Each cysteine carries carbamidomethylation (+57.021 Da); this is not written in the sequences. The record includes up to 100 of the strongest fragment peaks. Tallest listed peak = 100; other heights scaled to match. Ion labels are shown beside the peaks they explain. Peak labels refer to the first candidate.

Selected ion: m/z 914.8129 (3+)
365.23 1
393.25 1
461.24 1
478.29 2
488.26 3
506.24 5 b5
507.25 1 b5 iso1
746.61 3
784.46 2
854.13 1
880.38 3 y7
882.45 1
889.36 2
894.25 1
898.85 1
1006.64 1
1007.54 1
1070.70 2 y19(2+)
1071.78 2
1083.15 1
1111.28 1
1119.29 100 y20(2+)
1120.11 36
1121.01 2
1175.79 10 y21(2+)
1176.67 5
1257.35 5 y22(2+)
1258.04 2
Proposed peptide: TGAYLPGAYEEVVDIVNAYVLTEKK - 90%
Modified residues: none
Calculated mass: 2741.4164 Da
Explained intensity: 64%
Cleavages seen: 5 of 24
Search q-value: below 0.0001
Source protein: Major vault protein (CGI_10024475, K1QQR1)
Neutral mass: 2741.417 Da
Order taken from the database: T1-A3, G7-A18, Y19-K25

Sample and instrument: Sampled organism(s): Magallana gigas. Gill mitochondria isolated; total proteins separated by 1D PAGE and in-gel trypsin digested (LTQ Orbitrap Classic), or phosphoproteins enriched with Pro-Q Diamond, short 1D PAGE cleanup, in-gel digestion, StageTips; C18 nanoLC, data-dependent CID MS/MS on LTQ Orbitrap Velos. Sample details: material: gill mitochondria; extract: phosphoprotein-enriched mitochondrial proteins. Enzymatic digestion was performed using trypsin. Fragment m/z values are accurate only to about 0.5.